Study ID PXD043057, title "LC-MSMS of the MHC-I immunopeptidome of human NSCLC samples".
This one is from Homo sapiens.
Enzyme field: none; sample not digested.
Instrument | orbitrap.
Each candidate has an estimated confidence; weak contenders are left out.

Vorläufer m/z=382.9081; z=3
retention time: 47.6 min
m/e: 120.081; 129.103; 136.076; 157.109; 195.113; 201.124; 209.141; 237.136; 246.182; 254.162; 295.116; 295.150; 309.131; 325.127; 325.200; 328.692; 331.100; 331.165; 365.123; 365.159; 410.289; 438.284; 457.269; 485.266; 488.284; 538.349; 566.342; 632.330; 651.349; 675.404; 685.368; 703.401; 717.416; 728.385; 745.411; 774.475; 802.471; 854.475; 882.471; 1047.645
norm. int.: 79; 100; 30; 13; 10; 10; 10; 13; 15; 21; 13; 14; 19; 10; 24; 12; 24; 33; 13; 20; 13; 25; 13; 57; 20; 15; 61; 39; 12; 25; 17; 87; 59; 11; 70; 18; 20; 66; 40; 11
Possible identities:
1. RPALQHVVKV [almost certain]
Mods: none
Chemical formula: C52H91N17O12
Bonds covered: 7 of 9
Neutral mass: 1145.702 Da
Order not shown by the fragments: R1-P2, K9-V10
Assigned peaks:
246.18,y2
254.16,b2
325.20,b3
438.28,b4
566.34,b5
703.40,b6
802.47,b7
237.14,b2-NH3
410.29,a4
538.35,a5
675.40,a6
774.48,a7